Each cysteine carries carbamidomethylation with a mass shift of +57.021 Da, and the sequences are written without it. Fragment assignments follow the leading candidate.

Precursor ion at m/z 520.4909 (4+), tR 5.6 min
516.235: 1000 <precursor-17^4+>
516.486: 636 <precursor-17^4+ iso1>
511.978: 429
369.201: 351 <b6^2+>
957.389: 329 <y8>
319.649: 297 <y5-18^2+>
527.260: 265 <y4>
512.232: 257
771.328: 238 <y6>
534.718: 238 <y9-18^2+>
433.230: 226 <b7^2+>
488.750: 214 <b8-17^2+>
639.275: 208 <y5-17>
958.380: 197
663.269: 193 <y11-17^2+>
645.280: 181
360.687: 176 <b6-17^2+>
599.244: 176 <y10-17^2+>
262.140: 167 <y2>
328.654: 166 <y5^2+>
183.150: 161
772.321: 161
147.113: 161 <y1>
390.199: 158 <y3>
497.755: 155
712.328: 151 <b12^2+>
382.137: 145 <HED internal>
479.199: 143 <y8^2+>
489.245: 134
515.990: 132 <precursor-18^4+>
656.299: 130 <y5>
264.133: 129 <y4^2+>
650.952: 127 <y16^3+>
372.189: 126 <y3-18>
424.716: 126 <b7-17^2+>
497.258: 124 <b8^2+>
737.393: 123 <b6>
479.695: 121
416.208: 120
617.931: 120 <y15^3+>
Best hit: KVKHEDQQQ(+0.98)GEDEHQDK
Reliability: 0.65
Other contenders: KVKHEDQQ(+0.98)QGEDEHQDK 0.30
The peaks do not settle the modification site.
Source protein: Beta-casein (CSN2, P05814)
Protein's organism: Homo sapiens

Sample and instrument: Species of origin: Homo sapiens. Experimental condition: material: breast milk. The spectra were recorded with HCD fragmentation.